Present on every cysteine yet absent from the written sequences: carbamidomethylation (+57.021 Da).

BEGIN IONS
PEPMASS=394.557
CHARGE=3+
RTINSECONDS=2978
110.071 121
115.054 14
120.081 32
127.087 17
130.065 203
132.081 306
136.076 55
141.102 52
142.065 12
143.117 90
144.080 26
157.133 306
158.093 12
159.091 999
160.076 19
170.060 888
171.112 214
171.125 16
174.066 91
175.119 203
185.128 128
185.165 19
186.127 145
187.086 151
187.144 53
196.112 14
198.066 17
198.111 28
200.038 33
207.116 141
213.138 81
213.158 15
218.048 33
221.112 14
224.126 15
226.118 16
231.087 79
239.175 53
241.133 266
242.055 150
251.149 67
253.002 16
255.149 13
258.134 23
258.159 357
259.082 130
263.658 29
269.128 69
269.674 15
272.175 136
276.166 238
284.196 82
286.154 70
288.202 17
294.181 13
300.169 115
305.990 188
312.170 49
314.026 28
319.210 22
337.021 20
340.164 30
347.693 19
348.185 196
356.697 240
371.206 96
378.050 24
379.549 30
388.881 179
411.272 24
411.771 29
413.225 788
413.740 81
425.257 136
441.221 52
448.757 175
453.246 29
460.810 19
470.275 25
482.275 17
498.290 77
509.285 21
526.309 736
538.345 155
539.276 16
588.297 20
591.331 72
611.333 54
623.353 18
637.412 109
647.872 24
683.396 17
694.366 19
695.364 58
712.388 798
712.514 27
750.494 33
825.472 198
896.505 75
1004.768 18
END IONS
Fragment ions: 175.119 is y1 +R; 276.166 is y2 +T; 413.225 is y3 +H; 207.116 is y3 2+; 526.309 is y4 +L; 263.658 is y4 2+; 712.388 is y5 +W; 356.697 is y5 2+; 825.472 is y6 +L; 896.505 is y7 +A; 448.757 is y7 2+; 498.290 is y8 2+ +V; 286.154 is b2 +WV; 470.275 is b4 +AL; 158.093 is y1-NH3; 198.111 is y3-H2O 2+; 509.285 is y4-NH3; 695.364 is y5-NH3; 347.693 is y5-H2O 2+; 348.185 is y5-NH3 2+; 258.159 is a2; 388.881 is prec-NH3 3+; 591.331 is prec 2+; 143.117 is internal VA-CO; 157.133 is internal AL-CO; 171.112 is internal VA; 185.128 is internal AL; 251.149 is internal LH; 272.175 is internal LW-CO; 284.196 is internal VAL; 300.169 is internal LW; 371.206 is internal ALW; 110.071 is imm H; 159.091 is imm W
Peptide call: WVALWLHTR
How sure: confident
PTMs: none
Elemental formula: C58H84N16O11
Explained intensity: 61%
Cleavages seen: 8 of 8
Precursor neutral mass: 1180.649 Da

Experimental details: Material from Homo sapiens was analysed. These are HCD spectra.